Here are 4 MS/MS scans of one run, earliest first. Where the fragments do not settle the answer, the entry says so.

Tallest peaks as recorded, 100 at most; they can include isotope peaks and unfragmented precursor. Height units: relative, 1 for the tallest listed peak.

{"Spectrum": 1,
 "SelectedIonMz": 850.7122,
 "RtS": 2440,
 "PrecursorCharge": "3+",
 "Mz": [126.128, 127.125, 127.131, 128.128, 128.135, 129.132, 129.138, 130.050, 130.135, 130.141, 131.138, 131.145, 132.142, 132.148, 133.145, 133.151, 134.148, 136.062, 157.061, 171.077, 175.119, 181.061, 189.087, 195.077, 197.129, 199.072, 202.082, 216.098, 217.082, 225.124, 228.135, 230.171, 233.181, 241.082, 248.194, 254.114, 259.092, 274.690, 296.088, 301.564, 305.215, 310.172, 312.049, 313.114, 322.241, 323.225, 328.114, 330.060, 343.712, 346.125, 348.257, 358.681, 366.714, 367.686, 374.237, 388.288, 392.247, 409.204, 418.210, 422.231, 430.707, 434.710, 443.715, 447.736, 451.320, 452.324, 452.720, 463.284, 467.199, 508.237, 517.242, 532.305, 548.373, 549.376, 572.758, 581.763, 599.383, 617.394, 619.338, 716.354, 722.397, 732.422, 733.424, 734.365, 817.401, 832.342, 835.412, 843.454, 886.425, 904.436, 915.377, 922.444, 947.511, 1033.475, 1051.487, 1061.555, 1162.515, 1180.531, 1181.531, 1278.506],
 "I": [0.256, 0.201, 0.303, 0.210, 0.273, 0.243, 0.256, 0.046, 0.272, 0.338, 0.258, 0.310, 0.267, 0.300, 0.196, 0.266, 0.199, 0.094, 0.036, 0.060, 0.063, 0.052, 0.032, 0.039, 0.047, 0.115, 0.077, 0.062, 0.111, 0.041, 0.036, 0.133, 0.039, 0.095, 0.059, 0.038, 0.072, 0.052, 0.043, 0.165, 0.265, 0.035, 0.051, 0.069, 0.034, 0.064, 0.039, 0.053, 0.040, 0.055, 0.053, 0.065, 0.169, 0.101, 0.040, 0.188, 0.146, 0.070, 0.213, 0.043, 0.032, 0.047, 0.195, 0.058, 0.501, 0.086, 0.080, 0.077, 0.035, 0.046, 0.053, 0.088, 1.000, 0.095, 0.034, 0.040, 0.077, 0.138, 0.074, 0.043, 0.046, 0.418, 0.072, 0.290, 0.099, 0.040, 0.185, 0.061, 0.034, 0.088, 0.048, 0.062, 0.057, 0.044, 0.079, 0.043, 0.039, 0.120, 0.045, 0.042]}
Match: (+304.21)-SAS(+79.97)SDTSEELNSQDS(+79.97)PK(+304.21) [75%] / (+304.21)-SASS(+79.97)DTSEELNSQDS(+79.97)PK(+304.21) [20%]
Protein: Na(+)/H(+) exchange regulatory cofactor NHE-RF1 (Nherf1, P70441)
Marked peaks for the first candidate: reporter ion (126.13); reporter ion (127.13); reporter ion (127.13); reporter ion (128.13); reporter ion (128.14); reporter ion (129.13); reporter ion (129.14); reporter ion (130.14); reporter ion (130.14); reporter ion (131.14); reporter ion (131.15); reporter ion (132.14); reporter ion (132.15); reporter ion (133.15); reporter ion (133.15); reporter ion (134.15); internal TS-H2O (171.08); internal TS (189.09); internal DT-H2O (199.07); internal NS (202.08); internal SQ (216.10); internal DT (217.08); internal LN (228.14); internal EE-H2O (241.08); internal EE (259.09); y2++ (274.69); tag ion (305.22); internal SEE-H2O (328.11); internal SEE (346.13); y4-H3PO4++ (366.71); b1+ (392.25); y1+ (451.32); y1+ isotope (452.32); b2+ (463.28); b3-H3PO4+ (532.31); y2+ (548.37); y2+ isotope (549.38); y3-H3PO4+ (617.39); b4-H3PO4+ (619.34); y4-H3PO4+ (732.42); y4-H3PO4+ isotope (733.42); b5-H3PO4+ (734.37); b5+ (832.34); b6-H3PO4+ (835.41); b6-H2O+ (915.38); b7-H3PO4+ (922.44); y6-H3PO4+ (947.51); b8-H3PO4+ (1051.49); y7-H3PO4+ (1061.56); b9-H3PO4+ (1180.53); b9-H3PO4+ isotope (1181.53); b9+ (1278.51)

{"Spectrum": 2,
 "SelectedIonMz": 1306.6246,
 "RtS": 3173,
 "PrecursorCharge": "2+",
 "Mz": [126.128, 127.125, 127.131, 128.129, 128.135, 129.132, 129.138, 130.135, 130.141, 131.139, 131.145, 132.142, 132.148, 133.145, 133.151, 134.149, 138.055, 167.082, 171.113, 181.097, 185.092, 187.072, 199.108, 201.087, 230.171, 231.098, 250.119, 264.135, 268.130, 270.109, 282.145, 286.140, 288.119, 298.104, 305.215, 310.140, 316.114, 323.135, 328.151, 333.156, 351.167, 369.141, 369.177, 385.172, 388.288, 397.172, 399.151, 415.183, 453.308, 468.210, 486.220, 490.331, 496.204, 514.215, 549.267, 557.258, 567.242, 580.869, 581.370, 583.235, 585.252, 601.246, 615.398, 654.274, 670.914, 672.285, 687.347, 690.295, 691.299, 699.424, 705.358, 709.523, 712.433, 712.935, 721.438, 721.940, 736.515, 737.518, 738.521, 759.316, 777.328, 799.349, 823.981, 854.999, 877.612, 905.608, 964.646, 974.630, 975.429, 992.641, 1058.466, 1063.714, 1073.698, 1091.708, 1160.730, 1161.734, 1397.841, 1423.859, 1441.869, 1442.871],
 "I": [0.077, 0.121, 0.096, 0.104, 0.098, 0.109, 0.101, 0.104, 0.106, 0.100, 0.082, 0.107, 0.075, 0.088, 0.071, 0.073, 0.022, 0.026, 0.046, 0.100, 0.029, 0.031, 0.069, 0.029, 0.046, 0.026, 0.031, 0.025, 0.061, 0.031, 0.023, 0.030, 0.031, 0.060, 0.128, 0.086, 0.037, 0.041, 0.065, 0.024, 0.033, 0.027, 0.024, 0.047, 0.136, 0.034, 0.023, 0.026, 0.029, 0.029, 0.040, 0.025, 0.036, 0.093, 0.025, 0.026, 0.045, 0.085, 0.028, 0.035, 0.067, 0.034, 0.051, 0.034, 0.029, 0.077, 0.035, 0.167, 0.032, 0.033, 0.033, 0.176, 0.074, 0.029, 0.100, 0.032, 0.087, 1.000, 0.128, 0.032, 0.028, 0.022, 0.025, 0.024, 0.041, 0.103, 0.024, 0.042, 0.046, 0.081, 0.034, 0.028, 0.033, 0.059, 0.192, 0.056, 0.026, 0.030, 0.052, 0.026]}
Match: (+304.21)-K(+304.21)PASVS(+79.97)PTT(+79.97)PTSPTEGEAS [85%] / (+304.21)-K(+304.21)PASVS(+79.97)PT(+79.97)TPTSPTEGEAS [5%]
Share of listed intensity explained: 75% | Protein: Cytoplasmic dynein 1 light intermediate chain 1 (Dync1li1, Q8R1Q8)
Marked peaks for the first candidate: reporter ion (126.13); reporter ion (127.13); reporter ion (127.13); reporter ion (128.13); reporter ion (128.14); reporter ion (129.13); reporter ion (129.14); reporter ion (130.14); reporter ion (130.14); reporter ion (131.14); reporter ion (131.15); reporter ion (132.14); reporter ion (132.15); reporter ion (133.15); reporter ion (133.15); reporter ion (134.15); internal SP-H2O (167.08); internal PT-CO (171.11); internal PT-H2O (181.10); internal SP (185.09); internal EG (187.07); internal PT (199.11); internal EA (201.09); internal TE (231.10); internal PTS-H2O (268.13); internal PTS (286.14); y3-H2O+ (288.12); internal EGE-H2O (298.10); tag ion (305.22); internal PTE-H2O (310.14); internal EGE (316.11); internal PTE (328.15); internal PTEG (385.17); internal SPTE (415.18); internal PTEGE (514.22); internal PTEGEA (585.25); y7-H2O+ (672.29); y7+ (690.30); y7+ isotope (691.30); a1+ (709.52); b1+ (737.52); b1+ isotope (738.52); y8-H2O+ (759.32); y8+ (777.33); a3+ (877.61); b3+ (905.61); a4+ (964.65); b4-H2O+ (974.63); y10+ (975.43); b4+ (992.64); y11-H3PO4+ (1058.47); a5+ (1063.71); b5-H2O+ (1073.70); b5+ (1091.71); b6-H3PO4+ (1160.73); b6-H3PO4+ isotope (1161.73)

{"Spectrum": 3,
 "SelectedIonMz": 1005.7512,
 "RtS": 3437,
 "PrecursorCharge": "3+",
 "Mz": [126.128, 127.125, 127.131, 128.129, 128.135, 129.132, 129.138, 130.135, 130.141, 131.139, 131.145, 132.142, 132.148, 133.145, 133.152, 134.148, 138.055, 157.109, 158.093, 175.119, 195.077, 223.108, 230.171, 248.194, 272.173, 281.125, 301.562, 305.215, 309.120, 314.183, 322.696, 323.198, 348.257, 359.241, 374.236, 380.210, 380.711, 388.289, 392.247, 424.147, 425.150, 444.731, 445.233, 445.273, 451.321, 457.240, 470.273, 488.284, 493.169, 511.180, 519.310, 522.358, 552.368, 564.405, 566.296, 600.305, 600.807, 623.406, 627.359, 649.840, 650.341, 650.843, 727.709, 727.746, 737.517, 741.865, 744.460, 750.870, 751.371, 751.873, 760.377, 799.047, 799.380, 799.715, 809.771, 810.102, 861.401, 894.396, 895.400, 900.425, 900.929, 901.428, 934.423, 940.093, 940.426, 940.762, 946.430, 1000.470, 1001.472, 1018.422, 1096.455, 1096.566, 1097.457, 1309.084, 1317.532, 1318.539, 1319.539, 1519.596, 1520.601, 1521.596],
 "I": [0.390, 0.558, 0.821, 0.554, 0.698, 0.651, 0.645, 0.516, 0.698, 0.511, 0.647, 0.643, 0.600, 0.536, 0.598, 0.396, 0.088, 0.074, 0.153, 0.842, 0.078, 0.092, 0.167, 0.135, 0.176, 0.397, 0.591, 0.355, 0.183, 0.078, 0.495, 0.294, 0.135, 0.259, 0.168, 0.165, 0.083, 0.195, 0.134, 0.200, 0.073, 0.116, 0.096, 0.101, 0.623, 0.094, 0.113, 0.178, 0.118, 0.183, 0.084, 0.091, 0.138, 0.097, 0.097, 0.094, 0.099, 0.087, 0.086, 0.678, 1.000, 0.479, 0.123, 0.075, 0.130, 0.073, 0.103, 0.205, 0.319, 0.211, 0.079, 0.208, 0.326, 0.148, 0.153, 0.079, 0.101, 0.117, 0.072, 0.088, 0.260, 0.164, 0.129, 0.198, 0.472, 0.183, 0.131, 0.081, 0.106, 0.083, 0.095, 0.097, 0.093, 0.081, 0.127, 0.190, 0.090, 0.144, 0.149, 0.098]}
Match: (+42.01)-AGS(+79.97)ADSYTSRPSDSDVS(+79.97)LEEDREAIR [45%] / (+42.01)-AGSADS(+79.97)YTSRPSDSDVS(+79.97)LEEDREAIR [15%] / (+42.01)-AGSADSYTS(+79.97)RPSDSDVS(+79.97)LEEDREAIR [10%] / (+42.01)-AGSADSYT(+79.97)SRPSDSDVS(+79.97)LEEDREAIR [10%]
Marked peaks for the first candidate: reporter ion (126.13); reporter ion (127.13); reporter ion (127.13); reporter ion (128.13); reporter ion (128.14); reporter ion (129.13); reporter ion (129.14); reporter ion (130.14); reporter ion (130.14); reporter ion (131.14); reporter ion (131.15); reporter ion (132.14); reporter ion (132.15); reporter ion (133.15); reporter ion (133.15); reporter ion (134.15); y1-H2O+ (157.11); y1-NH3+ (158.09); y1+ (175.12); y5-NH3++ (314.18); y5++ (322.70); y5++ isotope (323.20); y3+ (359.24); y6++ (380.21); y6++ isotope (380.71); y7++ (444.73); y7++ isotope (445.23); y4-H2O+ (470.27); y4+ (488.28); y10-H3PO4++ (600.31); y10-H3PO4++ isotope (600.81); y5-NH3+ (627.36); y11-H3PO4++ (649.84); y11-H3PO4++ isotope (650.34); y11-H3PO4++ 2nd isotope (650.84); y13-H3PO4++ (750.87); y13-H3PO4++ isotope (751.37); y13-H3PO4++ 2nd isotope (751.87); y16-H3PO4++ (900.43); y8-NH3+ (1000.47)

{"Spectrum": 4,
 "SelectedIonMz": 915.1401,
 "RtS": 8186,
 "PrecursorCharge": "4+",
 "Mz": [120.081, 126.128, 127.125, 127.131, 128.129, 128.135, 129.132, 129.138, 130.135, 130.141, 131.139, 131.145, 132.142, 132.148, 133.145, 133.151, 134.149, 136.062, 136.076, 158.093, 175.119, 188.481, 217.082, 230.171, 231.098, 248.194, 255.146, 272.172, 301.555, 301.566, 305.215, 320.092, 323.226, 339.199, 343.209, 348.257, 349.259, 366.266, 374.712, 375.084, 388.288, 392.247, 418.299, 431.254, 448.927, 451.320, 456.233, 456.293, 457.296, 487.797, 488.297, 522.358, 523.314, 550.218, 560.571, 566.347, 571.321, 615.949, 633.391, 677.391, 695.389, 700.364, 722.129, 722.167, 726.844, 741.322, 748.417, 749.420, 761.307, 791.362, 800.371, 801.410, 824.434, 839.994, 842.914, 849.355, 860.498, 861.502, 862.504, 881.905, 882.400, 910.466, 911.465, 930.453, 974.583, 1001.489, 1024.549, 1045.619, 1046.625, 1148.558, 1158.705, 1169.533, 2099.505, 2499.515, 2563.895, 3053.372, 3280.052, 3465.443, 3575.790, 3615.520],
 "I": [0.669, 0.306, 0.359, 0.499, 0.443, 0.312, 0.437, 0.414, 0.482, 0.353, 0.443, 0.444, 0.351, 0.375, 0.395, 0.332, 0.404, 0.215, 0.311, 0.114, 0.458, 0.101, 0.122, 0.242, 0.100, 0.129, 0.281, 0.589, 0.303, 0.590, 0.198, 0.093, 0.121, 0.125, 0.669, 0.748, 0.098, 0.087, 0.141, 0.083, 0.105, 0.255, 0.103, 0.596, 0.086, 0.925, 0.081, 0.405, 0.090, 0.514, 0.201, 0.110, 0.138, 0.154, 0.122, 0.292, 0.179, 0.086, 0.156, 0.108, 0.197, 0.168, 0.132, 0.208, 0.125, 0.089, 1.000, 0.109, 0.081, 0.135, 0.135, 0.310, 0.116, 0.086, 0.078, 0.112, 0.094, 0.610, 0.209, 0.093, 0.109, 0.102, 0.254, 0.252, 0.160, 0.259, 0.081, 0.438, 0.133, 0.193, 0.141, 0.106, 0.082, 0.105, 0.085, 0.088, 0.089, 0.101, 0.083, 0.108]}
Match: (+304.21)-RTDS(+79.97)THSS(+79.97)NESEYTFSSEFAETEDIAPR [35%] / (+304.21)-RTDST(+79.97)HSS(+79.97)NESEYTFSSEFAETEDIAPR [25%] / (+304.21)-RTDSTHS(+79.97)S(+79.97)NESEYTFSSEFAETEDIAPR [10%] / (+304.21)-RTDS(+79.97)THS(+79.97)SNESEYTFSSEFAETEDIAPR [10%]
Marked peaks for the first candidate: imm(F) (120.08); reporter ion (126.13); reporter ion (127.13); reporter ion (127.13); reporter ion (128.13); reporter ion (128.14); reporter ion (129.13); reporter ion (129.14); reporter ion (130.14); reporter ion (130.14); reporter ion (131.14); reporter ion (131.15); reporter ion (132.14); reporter ion (132.15); reporter ion (133.15); reporter ion (133.15); reporter ion (134.15); imm(Y) (136.08); y1-NH3+ (158.09); y1+ (175.12); y2-NH3+ (255.15); y2+ (272.17); tag ion (305.22); b3++ (339.20); y3+ (343.21); y4+ (456.29); y4+ isotope (457.30); y5+ (571.32); b3+ (677.39); y6+ (700.36); b10-H3PO4++ (741.32); y14-NH3++ (791.36); y7+ (801.41); b12-H3PO4++ (849.36); y8+ (930.45); y9+ (1001.49); y10+ (1148.56); b7+ (1169.53)

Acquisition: This sample is of Mus musculus origin. The sample: material: brain. Proteins were proteolysed with trypsin. The mass spectrometer used was Q Exactive HF, with HCD as the fragmentation method.